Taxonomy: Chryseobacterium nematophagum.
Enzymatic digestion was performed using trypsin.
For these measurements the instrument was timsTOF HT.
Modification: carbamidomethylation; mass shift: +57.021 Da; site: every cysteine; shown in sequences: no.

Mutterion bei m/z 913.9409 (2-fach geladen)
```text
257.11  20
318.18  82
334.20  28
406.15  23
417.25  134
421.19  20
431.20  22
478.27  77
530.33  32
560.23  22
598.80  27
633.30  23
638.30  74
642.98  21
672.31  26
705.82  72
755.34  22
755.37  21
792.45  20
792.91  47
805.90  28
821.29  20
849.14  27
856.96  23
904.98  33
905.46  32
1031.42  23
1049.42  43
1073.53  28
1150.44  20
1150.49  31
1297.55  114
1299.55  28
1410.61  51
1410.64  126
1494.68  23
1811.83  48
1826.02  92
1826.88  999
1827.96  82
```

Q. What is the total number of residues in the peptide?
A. 15 residues long.

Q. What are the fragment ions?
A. 478.27 [y4], 638.30 [y5 +C], 1049.42 [y8 +CNH], 1150.49 [y9 +T], 1297.55 [y10 +F], 1410.64 [y11 +I], 705.82 [y11++], 755.34 [y12++ +V], 318.18 [b3 +GFI], 417.25 [b4 +V], 530.33 [b5 +I], 1826.88 [prec]

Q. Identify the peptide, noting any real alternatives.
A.
1. GFIVIFTCNHCPYAK (99%)

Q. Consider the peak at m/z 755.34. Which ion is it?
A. The m/z 755.34 peak is y12++, meaning the last 12 residues (VIFTCNHCPYAK), charge 2+.

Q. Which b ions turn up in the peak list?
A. b3, b4 and b5.